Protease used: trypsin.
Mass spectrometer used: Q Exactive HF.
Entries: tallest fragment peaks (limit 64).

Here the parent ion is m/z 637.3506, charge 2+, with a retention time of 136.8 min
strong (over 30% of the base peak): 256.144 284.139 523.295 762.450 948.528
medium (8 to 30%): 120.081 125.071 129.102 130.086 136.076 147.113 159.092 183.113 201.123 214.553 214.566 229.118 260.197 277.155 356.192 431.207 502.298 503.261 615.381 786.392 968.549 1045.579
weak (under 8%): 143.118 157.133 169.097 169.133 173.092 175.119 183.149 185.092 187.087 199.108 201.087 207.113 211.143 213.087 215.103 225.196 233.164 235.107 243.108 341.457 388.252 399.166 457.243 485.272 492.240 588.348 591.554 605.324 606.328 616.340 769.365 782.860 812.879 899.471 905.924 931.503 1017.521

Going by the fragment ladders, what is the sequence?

The 2+ precursor at m/z 637.3506 corresponds to a neutral mass of 1272.687 Da.

y ions in order from the C-terminus, measured from water plus a proton (19.018):
y1 147.113: +128.095 = K
y2 260.197: +113.084 = L/I
y3 388.252: +128.055 = Q
y4 502.298: +114.046 = N
y5 615.381: +113.083 = L/I
y6 762.450: +147.069 = F
y7 948.528: +186.078 = W
y8 1045.579: +97.051 = P
The whole peptide (MH+) lies 228.11 above the last y ion, matching a gap, perhaps D + L/I, or E + V

Result: [gap 228.11]PWFLNQLK, incomplete where a mass is shown. Mass does not tell L from I, so L stands for either.

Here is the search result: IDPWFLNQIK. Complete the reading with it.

228.11 Da is ID, whose residues add up to 228.111.
Its calculated mass is 1272.687 Da, and the precursor gives 1272.687.

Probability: 0.99
Peak annotations:
imm(F)	120.081
y1-H2O	129.102
y1-NH3	130.086
y1	147.113
imm(W)	159.092
internal DP-CO	185.092
a2	201.123
internal DP	213.087
b2	229.118
internal NQ	243.108
internal PW-CO	256.144
y2	260.197
internal PW	284.139
internal LNQ	356.192
y3	388.252
internal DPW	399.166
internal PWF	431.207
y4-NH3	485.272
y4	502.298
internal FLNQ	503.261
y8++	523.295
y5	615.381
y6	762.450
internal PWFLNQ	786.392
y7-NH3	931.503
y7	948.528
y8	1045.579